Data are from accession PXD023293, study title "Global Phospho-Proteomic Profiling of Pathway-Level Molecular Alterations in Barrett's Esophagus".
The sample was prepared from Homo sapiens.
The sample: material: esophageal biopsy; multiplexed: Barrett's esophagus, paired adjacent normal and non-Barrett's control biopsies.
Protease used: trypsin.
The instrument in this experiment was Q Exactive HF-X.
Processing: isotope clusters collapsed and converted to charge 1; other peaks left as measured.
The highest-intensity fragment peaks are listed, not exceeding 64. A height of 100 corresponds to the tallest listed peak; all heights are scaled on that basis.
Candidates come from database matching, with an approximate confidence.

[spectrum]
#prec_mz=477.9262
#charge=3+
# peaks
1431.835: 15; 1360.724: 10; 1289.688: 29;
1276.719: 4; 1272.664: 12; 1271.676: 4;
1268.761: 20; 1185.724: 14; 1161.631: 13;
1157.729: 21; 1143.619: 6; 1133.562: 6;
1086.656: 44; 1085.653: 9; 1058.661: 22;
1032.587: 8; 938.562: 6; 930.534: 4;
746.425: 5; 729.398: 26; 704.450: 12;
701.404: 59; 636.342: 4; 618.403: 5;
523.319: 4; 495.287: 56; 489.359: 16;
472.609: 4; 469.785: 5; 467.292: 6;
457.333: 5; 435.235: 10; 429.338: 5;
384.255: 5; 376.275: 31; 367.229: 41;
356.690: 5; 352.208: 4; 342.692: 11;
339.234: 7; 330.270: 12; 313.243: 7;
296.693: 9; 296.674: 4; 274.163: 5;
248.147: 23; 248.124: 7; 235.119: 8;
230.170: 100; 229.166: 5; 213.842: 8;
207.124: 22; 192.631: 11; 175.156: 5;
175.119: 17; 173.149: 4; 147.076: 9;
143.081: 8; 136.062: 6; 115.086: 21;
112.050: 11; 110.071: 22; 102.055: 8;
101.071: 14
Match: AAQEREEELK(tmt)
Confidence: 99%
Modifications: a TMT 6/10/11-plex tag on K10
Precursor mass error: -0.0 ppm
Explained intensity: 32%
Annotation:
376.275: y1
489.359: y2
618.403: y3
1032.587: y6
1161.631: y7
1289.688: y8
1360.724: y9
143.081: b2
1143.619: y7-H2O
1271.676: y8-H2O
1272.664: y8-NH3
636.342: y8-H2O 2+
115.086: a2
101.071: Q immonium
102.055: E immonium
230.170: intact tag